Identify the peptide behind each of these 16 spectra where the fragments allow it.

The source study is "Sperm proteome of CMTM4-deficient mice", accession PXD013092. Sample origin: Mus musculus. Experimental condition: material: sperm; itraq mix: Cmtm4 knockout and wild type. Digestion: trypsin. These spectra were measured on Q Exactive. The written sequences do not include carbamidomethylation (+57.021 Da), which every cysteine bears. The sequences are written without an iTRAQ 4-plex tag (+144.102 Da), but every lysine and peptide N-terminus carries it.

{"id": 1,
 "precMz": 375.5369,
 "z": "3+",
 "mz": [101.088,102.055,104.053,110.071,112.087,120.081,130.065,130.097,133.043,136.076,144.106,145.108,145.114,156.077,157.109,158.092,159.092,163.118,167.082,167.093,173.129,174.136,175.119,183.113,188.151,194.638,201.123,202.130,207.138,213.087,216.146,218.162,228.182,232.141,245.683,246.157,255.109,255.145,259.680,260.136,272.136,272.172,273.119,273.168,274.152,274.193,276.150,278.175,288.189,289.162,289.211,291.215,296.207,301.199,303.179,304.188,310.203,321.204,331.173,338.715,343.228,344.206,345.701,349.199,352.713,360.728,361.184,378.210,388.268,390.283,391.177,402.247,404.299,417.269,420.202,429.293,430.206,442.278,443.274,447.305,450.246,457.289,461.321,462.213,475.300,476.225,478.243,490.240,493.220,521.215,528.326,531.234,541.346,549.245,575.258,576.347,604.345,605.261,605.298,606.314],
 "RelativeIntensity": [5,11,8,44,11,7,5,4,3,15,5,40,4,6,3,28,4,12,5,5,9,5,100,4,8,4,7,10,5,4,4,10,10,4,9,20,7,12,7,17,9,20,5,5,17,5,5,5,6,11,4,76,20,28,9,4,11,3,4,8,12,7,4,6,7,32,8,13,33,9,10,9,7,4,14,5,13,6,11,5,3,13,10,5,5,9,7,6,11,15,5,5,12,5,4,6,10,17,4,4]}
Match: unidentified

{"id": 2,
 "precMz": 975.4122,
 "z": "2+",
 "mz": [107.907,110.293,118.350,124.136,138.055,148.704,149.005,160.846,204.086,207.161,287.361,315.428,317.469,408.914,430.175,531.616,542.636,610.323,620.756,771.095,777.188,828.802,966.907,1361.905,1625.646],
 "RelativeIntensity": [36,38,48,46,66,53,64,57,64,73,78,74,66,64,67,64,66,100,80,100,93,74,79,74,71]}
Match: unknown

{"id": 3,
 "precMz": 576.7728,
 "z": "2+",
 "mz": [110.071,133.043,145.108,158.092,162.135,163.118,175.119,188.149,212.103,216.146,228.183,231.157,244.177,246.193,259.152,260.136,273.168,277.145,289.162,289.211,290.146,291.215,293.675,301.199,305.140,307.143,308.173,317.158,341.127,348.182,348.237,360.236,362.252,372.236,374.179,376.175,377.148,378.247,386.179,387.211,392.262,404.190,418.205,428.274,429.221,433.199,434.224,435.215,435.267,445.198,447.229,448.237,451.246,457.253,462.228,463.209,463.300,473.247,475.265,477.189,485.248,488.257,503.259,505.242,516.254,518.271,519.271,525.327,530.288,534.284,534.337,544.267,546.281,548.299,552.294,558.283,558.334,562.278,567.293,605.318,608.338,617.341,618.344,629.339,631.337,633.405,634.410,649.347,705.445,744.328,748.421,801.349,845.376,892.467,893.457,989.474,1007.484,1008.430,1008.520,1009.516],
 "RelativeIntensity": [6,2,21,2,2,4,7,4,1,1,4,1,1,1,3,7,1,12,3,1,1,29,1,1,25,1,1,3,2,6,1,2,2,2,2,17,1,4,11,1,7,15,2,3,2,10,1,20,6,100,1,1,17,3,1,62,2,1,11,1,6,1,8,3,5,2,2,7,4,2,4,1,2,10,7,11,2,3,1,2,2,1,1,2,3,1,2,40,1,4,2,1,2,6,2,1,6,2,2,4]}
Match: YTPNDENR
Reliability: 0.60
Next best: none
Ion assignments: intact tag 145.108, y(1)-NH3 158.092, y(1) 175.119, y(2) 289.162, b(1) 308.173, y(3) 418.205, y(6) 744.328, y(7) 845.376

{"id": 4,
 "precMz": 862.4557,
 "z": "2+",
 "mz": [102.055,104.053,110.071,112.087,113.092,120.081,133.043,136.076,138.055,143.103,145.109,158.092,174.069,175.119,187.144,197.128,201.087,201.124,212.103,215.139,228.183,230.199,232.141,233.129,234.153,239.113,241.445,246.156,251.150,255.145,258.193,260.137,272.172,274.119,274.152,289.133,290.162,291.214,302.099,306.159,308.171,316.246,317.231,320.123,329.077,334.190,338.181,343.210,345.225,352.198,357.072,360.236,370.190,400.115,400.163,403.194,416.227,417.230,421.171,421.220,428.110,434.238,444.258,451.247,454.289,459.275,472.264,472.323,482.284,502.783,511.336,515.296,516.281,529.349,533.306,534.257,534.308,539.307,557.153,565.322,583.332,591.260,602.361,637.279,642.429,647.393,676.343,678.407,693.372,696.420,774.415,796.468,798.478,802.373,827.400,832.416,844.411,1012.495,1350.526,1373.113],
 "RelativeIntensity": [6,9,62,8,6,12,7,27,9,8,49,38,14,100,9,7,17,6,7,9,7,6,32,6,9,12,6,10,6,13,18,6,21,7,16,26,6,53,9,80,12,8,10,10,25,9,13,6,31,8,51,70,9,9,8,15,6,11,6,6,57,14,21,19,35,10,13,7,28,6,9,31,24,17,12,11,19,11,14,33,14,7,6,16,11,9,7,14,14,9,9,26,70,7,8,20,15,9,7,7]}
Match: no peptide assigned

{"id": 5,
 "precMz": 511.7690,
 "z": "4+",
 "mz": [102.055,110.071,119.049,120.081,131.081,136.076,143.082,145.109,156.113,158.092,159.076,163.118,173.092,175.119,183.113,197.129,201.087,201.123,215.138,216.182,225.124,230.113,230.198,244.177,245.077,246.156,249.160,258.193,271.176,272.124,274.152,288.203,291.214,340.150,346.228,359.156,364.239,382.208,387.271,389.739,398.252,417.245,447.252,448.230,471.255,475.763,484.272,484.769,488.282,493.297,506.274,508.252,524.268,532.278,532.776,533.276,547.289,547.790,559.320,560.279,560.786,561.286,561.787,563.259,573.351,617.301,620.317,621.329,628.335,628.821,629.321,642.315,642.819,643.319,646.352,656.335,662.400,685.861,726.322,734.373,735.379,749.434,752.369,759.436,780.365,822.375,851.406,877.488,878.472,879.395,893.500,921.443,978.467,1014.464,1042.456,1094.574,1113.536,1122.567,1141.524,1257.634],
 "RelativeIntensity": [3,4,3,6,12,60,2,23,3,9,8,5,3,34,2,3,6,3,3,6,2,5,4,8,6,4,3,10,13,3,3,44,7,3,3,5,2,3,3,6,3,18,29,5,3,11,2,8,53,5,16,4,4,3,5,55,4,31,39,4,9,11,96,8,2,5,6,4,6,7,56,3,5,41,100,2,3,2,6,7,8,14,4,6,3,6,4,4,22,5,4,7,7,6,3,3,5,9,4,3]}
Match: not identified

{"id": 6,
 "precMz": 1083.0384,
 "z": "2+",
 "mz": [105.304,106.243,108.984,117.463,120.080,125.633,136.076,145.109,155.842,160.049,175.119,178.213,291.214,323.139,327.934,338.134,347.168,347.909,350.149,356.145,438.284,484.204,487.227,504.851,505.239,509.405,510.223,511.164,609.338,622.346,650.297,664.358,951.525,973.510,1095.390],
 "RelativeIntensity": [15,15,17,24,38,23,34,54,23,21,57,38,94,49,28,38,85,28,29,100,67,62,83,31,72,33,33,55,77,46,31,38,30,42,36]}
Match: no confident match

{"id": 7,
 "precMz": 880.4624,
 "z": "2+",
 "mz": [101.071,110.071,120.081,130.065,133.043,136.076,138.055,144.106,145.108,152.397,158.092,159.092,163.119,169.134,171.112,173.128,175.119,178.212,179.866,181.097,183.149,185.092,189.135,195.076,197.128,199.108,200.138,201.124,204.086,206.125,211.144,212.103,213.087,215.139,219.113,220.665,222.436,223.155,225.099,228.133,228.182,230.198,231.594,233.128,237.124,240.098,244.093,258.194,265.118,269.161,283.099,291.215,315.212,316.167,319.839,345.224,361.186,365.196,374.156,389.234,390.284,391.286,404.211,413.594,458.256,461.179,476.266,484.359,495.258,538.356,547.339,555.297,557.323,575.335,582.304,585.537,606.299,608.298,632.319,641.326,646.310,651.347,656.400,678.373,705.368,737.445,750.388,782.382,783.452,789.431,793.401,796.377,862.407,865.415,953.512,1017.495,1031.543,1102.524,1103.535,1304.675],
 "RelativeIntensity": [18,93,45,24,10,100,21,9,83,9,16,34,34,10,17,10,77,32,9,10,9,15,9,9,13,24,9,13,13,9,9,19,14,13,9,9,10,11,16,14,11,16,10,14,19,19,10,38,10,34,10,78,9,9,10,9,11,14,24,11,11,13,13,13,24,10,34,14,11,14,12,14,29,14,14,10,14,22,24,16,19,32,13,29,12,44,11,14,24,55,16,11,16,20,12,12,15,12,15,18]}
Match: unassigned

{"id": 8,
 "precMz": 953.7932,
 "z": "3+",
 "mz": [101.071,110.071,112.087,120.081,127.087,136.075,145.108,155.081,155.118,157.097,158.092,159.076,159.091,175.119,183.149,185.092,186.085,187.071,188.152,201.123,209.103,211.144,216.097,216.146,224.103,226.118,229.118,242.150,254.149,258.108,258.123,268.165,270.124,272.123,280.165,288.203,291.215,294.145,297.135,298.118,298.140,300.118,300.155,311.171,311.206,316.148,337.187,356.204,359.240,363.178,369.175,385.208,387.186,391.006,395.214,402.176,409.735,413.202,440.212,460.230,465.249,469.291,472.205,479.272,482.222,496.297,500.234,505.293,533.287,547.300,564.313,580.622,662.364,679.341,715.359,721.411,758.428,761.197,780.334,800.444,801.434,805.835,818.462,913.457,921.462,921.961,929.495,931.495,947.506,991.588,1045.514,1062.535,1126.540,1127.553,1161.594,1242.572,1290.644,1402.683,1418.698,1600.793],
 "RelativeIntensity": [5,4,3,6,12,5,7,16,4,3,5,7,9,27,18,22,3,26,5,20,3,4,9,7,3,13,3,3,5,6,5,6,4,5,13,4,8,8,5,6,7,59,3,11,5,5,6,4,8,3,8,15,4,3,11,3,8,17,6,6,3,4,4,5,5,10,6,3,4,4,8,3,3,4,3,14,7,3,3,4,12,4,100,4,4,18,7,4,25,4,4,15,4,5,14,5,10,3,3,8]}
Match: not identified

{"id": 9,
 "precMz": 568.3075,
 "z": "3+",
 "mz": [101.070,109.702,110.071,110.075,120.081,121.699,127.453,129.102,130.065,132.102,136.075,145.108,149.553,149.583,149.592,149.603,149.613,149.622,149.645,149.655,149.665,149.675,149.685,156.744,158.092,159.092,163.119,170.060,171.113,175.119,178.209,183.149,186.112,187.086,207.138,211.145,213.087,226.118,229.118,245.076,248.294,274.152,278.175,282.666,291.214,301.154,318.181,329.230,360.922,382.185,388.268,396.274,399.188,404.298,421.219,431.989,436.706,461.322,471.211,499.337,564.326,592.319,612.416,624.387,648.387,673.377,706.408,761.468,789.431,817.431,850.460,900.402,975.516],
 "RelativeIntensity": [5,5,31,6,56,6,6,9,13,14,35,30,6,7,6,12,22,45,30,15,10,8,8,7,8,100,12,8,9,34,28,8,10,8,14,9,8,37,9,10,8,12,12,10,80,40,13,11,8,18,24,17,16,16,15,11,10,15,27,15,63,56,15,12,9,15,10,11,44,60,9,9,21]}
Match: not identified

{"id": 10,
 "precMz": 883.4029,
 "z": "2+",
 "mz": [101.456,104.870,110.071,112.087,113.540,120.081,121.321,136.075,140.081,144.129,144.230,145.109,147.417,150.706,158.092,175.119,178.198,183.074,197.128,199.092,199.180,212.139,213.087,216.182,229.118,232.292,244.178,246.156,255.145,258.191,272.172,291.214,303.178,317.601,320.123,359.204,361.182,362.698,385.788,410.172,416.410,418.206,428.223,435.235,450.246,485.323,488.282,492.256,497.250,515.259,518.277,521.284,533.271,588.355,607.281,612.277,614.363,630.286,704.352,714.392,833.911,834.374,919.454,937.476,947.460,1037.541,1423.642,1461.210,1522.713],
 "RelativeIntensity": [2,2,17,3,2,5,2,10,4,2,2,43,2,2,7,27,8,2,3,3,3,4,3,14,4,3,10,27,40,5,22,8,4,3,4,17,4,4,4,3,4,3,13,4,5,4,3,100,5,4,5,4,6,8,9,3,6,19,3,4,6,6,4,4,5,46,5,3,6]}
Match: no confident match

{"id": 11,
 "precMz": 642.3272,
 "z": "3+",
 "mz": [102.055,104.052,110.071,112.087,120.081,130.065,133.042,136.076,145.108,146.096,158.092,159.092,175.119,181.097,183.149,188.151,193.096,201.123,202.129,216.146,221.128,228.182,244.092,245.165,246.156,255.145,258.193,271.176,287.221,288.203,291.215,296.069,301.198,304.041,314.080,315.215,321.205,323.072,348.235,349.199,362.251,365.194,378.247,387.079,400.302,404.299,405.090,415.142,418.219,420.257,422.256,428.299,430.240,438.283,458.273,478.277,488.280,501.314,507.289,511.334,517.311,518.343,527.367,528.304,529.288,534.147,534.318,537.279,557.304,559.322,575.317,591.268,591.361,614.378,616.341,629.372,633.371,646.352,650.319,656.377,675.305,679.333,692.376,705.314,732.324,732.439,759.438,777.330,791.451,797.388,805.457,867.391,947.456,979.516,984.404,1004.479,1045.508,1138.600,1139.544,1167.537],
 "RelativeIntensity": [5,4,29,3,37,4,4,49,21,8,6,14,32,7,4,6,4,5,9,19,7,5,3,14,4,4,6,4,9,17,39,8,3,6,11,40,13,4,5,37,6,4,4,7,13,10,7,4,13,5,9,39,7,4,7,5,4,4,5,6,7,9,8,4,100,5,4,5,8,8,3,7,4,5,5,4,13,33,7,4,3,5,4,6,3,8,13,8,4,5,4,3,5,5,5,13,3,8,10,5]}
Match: unknown

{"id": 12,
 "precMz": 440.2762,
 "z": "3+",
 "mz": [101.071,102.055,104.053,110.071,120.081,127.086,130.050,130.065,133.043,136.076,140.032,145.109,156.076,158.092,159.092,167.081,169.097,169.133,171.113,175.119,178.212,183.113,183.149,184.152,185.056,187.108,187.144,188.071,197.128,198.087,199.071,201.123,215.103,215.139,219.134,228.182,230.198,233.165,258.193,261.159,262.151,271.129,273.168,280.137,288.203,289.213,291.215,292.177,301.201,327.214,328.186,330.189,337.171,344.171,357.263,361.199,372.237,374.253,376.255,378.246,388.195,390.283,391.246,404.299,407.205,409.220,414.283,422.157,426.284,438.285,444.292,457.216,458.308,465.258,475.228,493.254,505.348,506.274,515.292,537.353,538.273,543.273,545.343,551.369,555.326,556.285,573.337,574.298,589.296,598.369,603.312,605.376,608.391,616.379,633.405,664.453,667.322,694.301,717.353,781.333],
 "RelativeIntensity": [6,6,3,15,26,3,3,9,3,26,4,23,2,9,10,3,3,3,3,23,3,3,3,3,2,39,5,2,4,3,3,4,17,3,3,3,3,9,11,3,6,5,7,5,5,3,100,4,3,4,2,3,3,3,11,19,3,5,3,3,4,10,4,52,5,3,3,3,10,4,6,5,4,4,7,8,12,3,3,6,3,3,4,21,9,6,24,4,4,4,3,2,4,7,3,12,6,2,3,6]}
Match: LVSEIQTLK
Reliability: 0.98
Next best: none
Modifications: only the fixed ones; Chemical formula: C54[13C]6H107N13[15N]2O17; Calculated monoisotopic mass: 1317.8111 Da
Ion assignments: Imm-Q 101.071, Imm-E 102.055, intact tag 145.109, a(1) 230.198, b(1) 258.193, y(1) 291.215, b(2) 357.263, y(2) 404.299, b(3)-H2O 426.284, b(3) 444.292, y(3) 505.348, a(4) 545.343, b(4)-H2O 555.326, b(4) 573.337, y(4)-NH3 616.379, y(4) 633.405

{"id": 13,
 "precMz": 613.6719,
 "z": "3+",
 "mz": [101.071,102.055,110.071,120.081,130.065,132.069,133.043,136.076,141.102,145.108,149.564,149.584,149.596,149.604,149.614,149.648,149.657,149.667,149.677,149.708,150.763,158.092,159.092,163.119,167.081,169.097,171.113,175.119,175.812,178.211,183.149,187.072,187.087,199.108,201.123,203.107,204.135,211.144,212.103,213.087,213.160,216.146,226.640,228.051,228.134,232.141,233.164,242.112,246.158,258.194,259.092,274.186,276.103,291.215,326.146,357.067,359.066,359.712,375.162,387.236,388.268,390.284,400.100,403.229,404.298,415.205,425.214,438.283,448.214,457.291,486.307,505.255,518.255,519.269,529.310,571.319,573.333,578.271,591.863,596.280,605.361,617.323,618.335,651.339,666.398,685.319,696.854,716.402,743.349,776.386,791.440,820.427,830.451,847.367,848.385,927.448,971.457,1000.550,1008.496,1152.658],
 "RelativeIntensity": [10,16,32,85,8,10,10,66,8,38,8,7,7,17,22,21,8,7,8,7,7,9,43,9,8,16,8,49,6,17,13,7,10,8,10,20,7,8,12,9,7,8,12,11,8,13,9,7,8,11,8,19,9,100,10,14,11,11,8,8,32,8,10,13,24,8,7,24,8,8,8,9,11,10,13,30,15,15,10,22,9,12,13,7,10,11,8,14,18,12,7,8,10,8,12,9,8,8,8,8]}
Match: no reliable match

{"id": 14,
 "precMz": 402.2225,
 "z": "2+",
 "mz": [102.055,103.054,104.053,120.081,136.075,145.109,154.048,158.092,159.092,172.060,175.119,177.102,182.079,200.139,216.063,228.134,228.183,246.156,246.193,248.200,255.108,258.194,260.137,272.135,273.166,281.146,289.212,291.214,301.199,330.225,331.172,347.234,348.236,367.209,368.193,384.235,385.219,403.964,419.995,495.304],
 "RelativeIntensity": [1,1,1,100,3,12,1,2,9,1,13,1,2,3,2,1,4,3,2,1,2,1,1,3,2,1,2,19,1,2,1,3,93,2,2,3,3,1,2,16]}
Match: unassigned

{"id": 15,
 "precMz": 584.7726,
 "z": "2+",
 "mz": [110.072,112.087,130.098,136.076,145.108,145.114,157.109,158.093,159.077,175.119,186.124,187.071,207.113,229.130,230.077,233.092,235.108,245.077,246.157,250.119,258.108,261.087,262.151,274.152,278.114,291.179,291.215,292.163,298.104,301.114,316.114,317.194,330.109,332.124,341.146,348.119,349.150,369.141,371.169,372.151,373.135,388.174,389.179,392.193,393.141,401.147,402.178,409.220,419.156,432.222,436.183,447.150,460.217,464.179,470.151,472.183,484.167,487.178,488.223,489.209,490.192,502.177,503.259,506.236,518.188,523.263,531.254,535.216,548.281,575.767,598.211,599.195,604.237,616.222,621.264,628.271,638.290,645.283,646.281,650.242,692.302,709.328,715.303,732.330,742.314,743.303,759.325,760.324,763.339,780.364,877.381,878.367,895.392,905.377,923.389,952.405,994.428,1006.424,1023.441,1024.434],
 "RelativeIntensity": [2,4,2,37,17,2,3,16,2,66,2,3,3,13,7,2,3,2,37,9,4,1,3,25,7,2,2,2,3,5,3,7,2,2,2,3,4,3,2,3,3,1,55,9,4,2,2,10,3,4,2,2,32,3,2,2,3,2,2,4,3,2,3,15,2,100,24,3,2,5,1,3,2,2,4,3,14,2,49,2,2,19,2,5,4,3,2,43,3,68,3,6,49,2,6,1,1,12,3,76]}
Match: no confident match

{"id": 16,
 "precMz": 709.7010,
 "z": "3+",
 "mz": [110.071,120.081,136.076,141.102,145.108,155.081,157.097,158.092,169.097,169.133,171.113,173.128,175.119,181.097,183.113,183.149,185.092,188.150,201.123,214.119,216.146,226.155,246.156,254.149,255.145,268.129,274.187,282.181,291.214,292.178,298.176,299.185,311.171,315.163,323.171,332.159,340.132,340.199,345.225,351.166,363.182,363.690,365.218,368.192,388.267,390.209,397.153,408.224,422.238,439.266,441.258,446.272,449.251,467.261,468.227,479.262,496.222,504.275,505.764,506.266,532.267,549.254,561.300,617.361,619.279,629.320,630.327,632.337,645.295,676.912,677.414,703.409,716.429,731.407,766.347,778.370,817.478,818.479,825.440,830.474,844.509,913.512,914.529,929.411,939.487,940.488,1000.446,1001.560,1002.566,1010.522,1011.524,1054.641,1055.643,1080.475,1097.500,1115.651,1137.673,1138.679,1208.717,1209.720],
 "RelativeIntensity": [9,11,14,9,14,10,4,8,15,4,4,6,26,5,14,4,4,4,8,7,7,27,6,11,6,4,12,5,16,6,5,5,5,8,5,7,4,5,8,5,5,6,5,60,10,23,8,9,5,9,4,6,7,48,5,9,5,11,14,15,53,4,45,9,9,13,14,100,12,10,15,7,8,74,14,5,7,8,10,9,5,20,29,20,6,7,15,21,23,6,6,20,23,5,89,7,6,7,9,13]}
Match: no confident match